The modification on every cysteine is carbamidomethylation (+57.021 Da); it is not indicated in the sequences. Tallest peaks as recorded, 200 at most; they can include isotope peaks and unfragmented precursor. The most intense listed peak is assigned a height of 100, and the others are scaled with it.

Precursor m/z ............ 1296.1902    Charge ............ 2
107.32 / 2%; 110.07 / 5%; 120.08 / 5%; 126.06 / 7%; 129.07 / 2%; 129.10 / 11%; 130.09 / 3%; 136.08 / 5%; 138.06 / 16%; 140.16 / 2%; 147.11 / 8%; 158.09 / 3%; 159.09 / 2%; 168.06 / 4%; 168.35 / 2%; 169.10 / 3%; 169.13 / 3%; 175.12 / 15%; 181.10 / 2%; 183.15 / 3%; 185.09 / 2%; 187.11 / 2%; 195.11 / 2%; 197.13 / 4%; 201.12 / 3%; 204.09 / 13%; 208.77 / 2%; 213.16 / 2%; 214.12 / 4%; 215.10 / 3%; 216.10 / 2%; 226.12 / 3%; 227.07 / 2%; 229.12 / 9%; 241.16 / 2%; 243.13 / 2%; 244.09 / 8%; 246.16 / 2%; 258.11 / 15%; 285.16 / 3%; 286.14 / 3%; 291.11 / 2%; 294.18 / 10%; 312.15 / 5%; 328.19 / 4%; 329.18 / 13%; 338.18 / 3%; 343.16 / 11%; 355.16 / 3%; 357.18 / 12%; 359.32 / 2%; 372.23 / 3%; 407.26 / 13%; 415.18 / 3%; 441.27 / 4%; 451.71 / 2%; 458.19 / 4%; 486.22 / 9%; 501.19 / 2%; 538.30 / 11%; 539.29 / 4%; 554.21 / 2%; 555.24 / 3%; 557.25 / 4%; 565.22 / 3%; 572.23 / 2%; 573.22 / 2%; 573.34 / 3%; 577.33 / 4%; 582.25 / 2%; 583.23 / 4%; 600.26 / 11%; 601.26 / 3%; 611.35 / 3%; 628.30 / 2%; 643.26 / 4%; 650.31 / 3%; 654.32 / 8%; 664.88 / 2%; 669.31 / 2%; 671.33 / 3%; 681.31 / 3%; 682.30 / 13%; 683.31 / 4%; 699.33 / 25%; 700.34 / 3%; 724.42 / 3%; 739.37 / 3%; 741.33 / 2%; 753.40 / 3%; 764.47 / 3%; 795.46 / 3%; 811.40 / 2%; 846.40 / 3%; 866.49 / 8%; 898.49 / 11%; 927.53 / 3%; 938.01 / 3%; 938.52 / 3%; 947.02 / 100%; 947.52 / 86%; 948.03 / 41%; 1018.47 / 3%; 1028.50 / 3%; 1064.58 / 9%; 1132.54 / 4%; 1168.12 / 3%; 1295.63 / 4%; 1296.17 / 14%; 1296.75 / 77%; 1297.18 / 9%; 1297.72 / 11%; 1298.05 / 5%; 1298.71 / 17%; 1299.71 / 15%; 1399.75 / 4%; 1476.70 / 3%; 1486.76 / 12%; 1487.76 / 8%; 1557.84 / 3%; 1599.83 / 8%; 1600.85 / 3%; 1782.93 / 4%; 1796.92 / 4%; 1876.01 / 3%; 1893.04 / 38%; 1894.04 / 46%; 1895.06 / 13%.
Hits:
1. AADVENVPPVISTPHHYLISIYR	secure, 99%
Mods: none; Chemical formula: C119H183N31O34; Theoretical neutral mass: 2590.3544 Da; Error: +4.4 ppm; Matched intensity: 64%; From protein: AP-3 complex subunit mu-1 (AP3M1, Q9Y2T2); Residues: 39-61; Taxon: Homo sapiens; Residues whose order the peaks leave open: A1-D3, P9-I11, P14-H15, S20-I21
Explained peaks:
immonium H	110.07
immonium Y	136.08
y1-NH3	158.09
int. VP-CO	169.13
y1	175.12
int. DV-CO	187.11
int. PP	195.11
int. VP	197.13
int. IS	201.12
int. VI	213.16
int. NV	214.12
int. DV	215.10
int. EN-CO	216.10
int. VE	229.12
int. EN	244.09
b3	258.11
int. ADV	286.14
int. VPP	294.18
a4	329.18
y2	338.18
int. VEN	343.16
b4	357.18
int. PPVI	407.26
int. ADVE	415.18
int. DVEN	458.19
b5	486.22
y4	538.30
y4 M+1	539.29
b6-H2O	582.25
b6-NH3	583.23
b6	600.26
b6 M+1	601.26
a7	671.33
b7-H2O	681.31
b7-NH3	682.30
b7-NH3 M+1	683.31
b7	699.33
b7 M+1	700.34
y6	764.47
y15 2+	898.49
y7	927.53
y16-H2O 2+	938.01
y16 2+	947.02
y16 2+ M+1	947.52
y16 2+ M+2	948.03
y8	1064.58
y10	1298.71
y10 M+1	1299.71
y11	1399.75
y12	1486.76
y12 M+1	1487.76
y16-NH3	1876.01
y16	1893.04
y16 M+1	1894.04
y16 M+2	1895.06

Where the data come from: Organism(s): Homo sapiens. Recorded for this sample: run type: fraction series; strain: HCCLM3; material: cells; health: hepatocellular carcinoma; method: Q Exactive, data-dependent LC-MS/MS. Precursor fragmentation: HCD.